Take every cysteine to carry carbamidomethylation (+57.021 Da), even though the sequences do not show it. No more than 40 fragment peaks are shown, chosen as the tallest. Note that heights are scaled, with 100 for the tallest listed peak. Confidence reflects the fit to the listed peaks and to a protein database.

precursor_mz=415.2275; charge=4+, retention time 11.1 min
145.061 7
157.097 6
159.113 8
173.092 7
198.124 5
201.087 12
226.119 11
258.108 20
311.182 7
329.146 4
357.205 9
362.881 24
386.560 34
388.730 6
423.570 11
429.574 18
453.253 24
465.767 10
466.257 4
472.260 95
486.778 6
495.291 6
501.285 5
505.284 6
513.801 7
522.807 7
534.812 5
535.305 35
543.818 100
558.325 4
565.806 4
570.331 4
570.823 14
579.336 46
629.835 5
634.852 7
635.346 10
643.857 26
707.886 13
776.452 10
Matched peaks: y7 (776.452), y7^2+ (388.730), y9^2+ +GR (495.291), y10^2+ +P (543.818), y10^3+ (362.881), y11^2+ +A (579.336), y11^3+ (386.560), y12^2+ +E (643.857), y12^3+ (429.574), y13^3+ +A (453.253), y14^2+ +G (707.886), y14^3+ (472.260), y15^3+ +V (505.284), b2 +GS (145.061), y9-NH3^2+ (486.778), y10-NH3^2+ (535.305), y11-NH3^2+ (570.823), y12-H2O^2+ (634.852), y12-NH3^2+ (635.346), b3-H2O (226.119), int. VG (157.097), int. AE-CO (173.092), int. AE (201.087), int. GAE (258.108), int. PGR (311.182), int. GAEA (329.146)
Peptide call: GSVGAEAPGRPPGPRPR
Match confidence: near certain, 99%
Modifications: none
Molecular formula: C70H116N26O21
Calculated mass: 1656.8808 Da
Mass error: +0.0 ppm
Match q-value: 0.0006
From protein: MKIAA1232 protein (Dlg3, Q80TH1)
Taxon: Mus musculus
Residues whose order the peaks leave open: G1-S2, G9-R10, P11-R17

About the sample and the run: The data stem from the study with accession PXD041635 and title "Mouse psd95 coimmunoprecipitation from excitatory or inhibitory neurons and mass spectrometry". The material is from Mus musculus. Cleavage enzyme: trypsin. Fragmentation by HCD; spectra measured on LTQ.